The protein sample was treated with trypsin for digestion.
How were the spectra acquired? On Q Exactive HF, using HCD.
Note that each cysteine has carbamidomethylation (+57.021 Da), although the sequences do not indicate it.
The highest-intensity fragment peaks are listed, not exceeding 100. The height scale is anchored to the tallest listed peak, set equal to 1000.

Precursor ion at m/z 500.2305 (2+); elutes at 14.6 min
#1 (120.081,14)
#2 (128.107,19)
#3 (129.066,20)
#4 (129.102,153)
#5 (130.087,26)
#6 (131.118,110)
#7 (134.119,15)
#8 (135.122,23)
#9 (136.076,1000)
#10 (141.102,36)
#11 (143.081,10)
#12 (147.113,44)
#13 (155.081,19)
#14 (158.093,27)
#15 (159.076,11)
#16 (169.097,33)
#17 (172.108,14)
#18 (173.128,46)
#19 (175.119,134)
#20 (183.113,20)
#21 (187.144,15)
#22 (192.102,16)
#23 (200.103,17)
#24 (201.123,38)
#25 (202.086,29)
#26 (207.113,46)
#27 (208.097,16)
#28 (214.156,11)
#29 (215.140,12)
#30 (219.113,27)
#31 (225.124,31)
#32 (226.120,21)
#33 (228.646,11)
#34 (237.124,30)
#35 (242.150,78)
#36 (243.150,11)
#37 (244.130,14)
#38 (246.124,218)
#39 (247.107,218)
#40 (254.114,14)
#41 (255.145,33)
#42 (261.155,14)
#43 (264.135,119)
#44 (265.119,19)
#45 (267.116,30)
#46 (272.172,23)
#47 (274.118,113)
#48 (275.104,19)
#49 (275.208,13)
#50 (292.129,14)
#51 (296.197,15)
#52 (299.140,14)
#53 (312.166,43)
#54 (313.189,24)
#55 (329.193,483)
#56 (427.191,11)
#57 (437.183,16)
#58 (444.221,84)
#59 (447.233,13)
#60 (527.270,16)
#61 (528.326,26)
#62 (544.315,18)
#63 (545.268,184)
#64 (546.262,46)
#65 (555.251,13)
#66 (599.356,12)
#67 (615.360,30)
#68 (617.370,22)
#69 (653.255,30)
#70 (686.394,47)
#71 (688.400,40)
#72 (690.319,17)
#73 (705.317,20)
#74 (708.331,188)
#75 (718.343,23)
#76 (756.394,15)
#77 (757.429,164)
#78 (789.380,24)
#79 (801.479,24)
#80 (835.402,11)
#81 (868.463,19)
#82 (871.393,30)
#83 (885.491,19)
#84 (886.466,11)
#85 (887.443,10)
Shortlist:
#1 QYYTDGPR, 99%
Modified residues: none
Calculated mass: 998.4458 Da
Precursor error: +0.7 ppm
Bonds covered: 7 of 7
Observed mass: 998.446 Da
Order not shown by the fragments: none
Identified fragments: 136.076 [imm(Y)] | 329.193 [y3] | 247.107 [internal-YT-H2O] | 708.331 [y6] | 545.268 [y5] | 175.119 [y1] | 264.135 [a2] | 274.118 [b2-H2O] | 444.221 [y4] | 312.166 [y3-NH3] | 255.145 [y2-NH3] | 653.255 [b5-H2O] | 237.124 [internal-YT-CO] | 871.393 [y7] | 158.093 [y1-NH3] | 272.172 [y2] | 265.119 [internal-YT] | 155.081 [internal-GP] | 275.104 [b2-NH3] | 690.319 [y6-H2O] | 437.183 [b3-H2O] | 292.129 [b2]